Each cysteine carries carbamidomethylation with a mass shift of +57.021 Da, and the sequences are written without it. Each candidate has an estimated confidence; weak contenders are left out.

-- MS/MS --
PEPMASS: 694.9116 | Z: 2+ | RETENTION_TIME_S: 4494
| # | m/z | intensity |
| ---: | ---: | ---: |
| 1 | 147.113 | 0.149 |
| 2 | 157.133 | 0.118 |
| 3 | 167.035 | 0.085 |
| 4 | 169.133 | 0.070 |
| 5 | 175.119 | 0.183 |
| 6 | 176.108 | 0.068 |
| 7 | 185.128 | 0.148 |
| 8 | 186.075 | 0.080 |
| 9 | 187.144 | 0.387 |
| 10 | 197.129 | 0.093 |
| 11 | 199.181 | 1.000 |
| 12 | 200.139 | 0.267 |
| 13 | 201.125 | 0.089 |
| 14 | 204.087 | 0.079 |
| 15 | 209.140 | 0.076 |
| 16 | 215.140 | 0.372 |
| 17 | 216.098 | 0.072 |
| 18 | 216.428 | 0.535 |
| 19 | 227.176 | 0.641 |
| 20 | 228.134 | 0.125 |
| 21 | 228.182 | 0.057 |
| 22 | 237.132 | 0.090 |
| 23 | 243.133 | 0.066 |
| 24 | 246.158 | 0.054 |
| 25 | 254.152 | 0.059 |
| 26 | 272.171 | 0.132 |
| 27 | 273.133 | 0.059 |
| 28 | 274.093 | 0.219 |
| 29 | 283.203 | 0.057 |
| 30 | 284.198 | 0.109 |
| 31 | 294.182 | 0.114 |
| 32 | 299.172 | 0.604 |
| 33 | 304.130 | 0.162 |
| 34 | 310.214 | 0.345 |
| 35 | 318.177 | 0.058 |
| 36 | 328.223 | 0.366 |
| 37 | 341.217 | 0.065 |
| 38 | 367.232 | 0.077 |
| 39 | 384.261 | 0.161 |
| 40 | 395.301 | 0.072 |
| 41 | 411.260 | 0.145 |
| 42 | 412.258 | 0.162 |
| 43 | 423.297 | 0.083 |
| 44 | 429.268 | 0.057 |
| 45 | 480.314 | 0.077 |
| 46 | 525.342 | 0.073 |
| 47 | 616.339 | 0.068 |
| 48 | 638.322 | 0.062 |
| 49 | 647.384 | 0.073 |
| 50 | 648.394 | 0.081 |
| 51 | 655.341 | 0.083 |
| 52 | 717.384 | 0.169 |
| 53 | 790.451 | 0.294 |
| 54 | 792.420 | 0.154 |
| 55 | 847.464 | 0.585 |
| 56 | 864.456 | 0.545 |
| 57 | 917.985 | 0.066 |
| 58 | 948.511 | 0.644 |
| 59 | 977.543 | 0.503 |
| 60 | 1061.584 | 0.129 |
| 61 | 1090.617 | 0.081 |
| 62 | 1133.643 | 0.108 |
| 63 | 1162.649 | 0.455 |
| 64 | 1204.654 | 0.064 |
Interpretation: IITLTGPTNAIFK, probability 99%
Elemental formula: C65H109N15O18
Backbone bonds with an ion: 7 of 12
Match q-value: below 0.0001
Protein: Poly(rC)-binding protein 1 (PCBP1, Q5E9A3)
Protein's organism: Bos taurus
Fragment assignments:
m/z 147.11: y1
m/z 199.18: a2
m/z 227.18: b2
m/z 228.18: b2 M+1
m/z 294.18: y2
m/z 310.21: b3-18
m/z 328.22: b3
m/z 423.30: b4-18
m/z 429.27: int. ITLT
m/z 790.45: y7
m/z 847.46: y8
m/z 948.51: y9
m/z 1162.65: y11
Another precursor seems to contribute: LANILFTQELAR (2+), giving y1 175.12, b2 185.13, y2 246.16, b3 299.17, b4 412.26, b5 525.34, y5 616.34, y6 717.38, y7 864.46, y8 977.54

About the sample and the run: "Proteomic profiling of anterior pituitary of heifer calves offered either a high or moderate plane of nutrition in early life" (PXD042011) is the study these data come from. Source species: Bos taurus. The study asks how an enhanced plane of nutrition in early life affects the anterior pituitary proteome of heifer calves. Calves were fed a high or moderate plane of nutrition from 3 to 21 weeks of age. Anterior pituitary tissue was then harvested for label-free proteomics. The sample: material: anterior pituitary; time: 21 weeks of age. For digestion, trypsin was used. The mass spectrometer used was Q Exactive HF, with HCD as the fragmentation method.